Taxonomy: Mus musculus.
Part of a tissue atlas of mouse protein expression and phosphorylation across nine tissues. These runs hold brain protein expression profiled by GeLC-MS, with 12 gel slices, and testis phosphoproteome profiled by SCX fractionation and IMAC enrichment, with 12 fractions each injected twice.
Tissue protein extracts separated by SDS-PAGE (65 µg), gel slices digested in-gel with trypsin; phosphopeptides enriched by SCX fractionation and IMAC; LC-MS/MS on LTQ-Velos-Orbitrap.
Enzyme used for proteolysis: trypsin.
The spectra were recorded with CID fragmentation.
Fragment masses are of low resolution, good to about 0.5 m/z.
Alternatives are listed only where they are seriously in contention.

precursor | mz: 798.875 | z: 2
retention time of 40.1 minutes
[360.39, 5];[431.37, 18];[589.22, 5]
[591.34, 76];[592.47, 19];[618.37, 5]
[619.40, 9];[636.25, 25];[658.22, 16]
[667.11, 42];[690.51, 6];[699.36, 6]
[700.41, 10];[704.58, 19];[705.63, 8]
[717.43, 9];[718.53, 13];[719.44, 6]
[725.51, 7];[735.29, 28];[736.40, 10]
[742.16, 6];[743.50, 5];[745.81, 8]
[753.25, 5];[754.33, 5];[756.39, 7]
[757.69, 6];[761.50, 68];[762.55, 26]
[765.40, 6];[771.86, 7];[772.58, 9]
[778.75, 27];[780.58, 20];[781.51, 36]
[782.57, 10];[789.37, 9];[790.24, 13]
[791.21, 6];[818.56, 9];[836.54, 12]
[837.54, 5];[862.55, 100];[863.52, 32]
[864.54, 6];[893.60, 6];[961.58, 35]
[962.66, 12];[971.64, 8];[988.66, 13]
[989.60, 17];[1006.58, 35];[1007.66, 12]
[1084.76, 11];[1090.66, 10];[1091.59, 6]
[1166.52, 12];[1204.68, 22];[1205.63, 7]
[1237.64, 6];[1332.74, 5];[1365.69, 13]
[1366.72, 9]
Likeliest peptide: TYQNEVTGLC[Carbamidomethyl]AQGR (0.99)
Modifications: carbamidomethylation on C10
Molecular formula: C65H105N21O24S
Calculated mass: 1595.7362 Da
Bonds covered: 11 of 13
Protein: Nesprin-1 (Syne1, Q6ZWR6)
Residues: 4503-4516
Organism: Mus musculus
Measured neutral mass: 1595.735 Da
Order not shown by the fragments: T1-Y2, G13-R14
Labelled peaks:
- y3, 360.39
- y4, 431.37
- y5, 591.34
- y5 iso1, 592.47
- b5-H2O, 618.37
- b5-NH3, 619.40
- b5, 636.25
- y12++, 667.11
- y6, 704.58
- y6 iso1, 705.63
- b6-H2O, 717.43
- b6-NH3, 718.53
- b6-NH3 iso1, 719.44
- b6, 735.29
- b6 iso1, 736.40
- y7-H2O, 743.50
- y7, 761.50
- y7 iso1, 762.55
- prec-H2O++, 790.24
- b7-H2O, 818.56
- b7, 836.54
- b7 iso1, 837.54
- y8, 862.55
- y8 iso1, 863.52
- b8, 893.60
- y9, 961.58
- y9 iso1, 962.66
- b9-H2O, 988.66
- b9-NH3, 989.60
- b9, 1006.58
- b9 iso1, 1007.66
- y10, 1090.66
- y10 iso1, 1091.59
- b10, 1166.52
- y11, 1204.68
- y11 iso1, 1205.63
- b11, 1237.64
- y12, 1332.74
- b12, 1365.69
- b12 iso1, 1366.72